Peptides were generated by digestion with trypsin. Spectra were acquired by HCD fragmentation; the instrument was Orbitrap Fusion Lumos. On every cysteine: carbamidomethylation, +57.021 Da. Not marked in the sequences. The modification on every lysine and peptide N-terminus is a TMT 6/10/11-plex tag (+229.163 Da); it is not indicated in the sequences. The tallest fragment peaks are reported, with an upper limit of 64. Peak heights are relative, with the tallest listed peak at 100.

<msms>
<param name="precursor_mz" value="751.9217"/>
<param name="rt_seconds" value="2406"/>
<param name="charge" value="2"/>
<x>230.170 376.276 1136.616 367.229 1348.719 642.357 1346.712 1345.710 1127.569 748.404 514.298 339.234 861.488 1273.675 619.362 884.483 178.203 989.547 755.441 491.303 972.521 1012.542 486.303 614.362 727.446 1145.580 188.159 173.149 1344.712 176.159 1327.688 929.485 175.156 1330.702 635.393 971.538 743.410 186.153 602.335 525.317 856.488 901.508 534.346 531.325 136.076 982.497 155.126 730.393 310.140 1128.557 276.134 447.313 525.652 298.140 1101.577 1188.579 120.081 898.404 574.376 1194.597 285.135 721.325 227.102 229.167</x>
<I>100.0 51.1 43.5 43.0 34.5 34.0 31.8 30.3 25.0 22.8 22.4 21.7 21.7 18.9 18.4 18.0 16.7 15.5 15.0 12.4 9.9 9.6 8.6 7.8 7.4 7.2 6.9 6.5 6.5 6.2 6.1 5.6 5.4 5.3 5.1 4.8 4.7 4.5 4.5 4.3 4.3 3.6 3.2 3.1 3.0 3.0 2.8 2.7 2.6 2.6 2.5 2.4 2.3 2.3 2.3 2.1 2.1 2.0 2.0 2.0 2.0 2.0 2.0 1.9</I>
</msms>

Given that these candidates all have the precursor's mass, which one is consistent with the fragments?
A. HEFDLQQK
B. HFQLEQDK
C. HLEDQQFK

B, peptide HFQLEQDK.

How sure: high
Ions assigned: 120.081 imm(F), 230.170 cleaved tag, 276.134 int(FQ), 339.234 a1, 367.229 b1, 376.276 y1, 486.303 a2, 491.303 y2, 514.298 b2, 602.335 y3-17, 614.362 a3, 619.362 y3, 642.357 b3, 727.446 a4, 730.393 y4-18, 743.410 parent-17(2+), 748.404 y4, 755.441 b4, 856.488 a5, 861.488 y5, 884.483 b5, 971.538 y6-18, 972.521 y6-17, 989.547 y6, 1012.542 b6, 1127.569 b7, 1136.616 y7